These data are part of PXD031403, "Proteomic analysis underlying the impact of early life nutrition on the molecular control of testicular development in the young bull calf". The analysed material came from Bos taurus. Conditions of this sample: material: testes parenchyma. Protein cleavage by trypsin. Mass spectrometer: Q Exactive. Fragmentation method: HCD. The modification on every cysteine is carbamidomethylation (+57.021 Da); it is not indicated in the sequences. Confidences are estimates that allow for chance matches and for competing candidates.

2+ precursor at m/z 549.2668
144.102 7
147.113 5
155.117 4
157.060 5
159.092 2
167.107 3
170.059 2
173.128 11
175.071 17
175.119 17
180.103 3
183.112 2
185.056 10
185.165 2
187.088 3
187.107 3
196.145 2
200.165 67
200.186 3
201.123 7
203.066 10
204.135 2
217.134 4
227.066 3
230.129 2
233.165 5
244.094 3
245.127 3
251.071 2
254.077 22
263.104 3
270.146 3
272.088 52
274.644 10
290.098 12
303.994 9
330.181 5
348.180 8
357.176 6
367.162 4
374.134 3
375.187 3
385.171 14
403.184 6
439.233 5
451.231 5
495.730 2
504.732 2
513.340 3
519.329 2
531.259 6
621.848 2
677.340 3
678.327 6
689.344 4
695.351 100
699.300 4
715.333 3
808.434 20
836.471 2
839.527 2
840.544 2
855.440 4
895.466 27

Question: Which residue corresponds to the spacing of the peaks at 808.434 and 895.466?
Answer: Gap: 87.032 | Match: serine (S) | Residue mass: 87.032

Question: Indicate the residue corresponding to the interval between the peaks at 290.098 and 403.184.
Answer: A difference of 113.086 is observed; it matches leucine or isoleucine (L/I), residue mass 113.084.

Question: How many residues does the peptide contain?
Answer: Number of residues: 9.

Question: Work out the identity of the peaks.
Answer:
- SL-28 internal, 173.128
- a2, 175.071
- y1, 175.119
- SL-18 internal, 183.112
- b2-18, 185.056
- SL internal, 201.123
- b2, 203.066
- FP-28 internal, 217.134
- FP internal, 245.127
- b3-18, 272.088
- y4(2+), 274.644
- b3, 290.098
- y5(2+), 348.180
- a4, 375.187
- b4-18, 385.171
- b4, 403.184
- y7-18(2+), 439.233
- y3, 451.231
- y4-17, 531.259
- y5-18, 677.340
- y5-17, 678.327
- y5, 695.351
- y6, 808.434
- y7, 895.466

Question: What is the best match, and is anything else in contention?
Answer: DSSLFPFER (high, 99%)

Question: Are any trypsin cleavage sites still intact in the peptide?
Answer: No missed cleavages.

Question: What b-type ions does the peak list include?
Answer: b2, b3 and b4.

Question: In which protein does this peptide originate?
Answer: Large ribosomal subunit protein mL40 (MRPL40, A0AAA9SEM5), residues 444 to 452.

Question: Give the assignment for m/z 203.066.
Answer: Peak at m/z 203.066, assigned b2: the first 2 residues (DS), charge 1+.